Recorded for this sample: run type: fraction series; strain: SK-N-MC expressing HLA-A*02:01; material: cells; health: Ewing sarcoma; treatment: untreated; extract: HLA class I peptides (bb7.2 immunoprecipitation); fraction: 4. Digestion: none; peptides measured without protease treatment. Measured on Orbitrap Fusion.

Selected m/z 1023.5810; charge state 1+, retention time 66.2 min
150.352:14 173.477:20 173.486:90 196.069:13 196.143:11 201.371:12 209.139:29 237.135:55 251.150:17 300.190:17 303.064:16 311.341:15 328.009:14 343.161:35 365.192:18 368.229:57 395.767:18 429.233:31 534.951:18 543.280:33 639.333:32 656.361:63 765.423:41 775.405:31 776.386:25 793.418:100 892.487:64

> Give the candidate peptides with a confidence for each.
1. SLVENIHVL, very high

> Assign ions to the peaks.
368.229 = y3 | 300.190 = b3 | 429.233 = b4 | 543.280 = b5 | 656.361 = b6 | 793.418 = b7 | 892.487 = b8 | 639.333 = b6-NH3 | 775.405 = b7-H2O | 776.386 = b7-NH3 | 765.423 = a7 | 209.139 = internal HV-CO | 237.135 = internal HV | 251.150 = internal IH | 343.161 = internal VEN | 365.192 = internal NIH

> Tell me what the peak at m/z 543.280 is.
The ion b5 accounts for m/z 543.280: the first 5 residues (SLVEN), charge 1+.

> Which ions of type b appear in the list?
b3, b4, b5, b6, b7 and b8.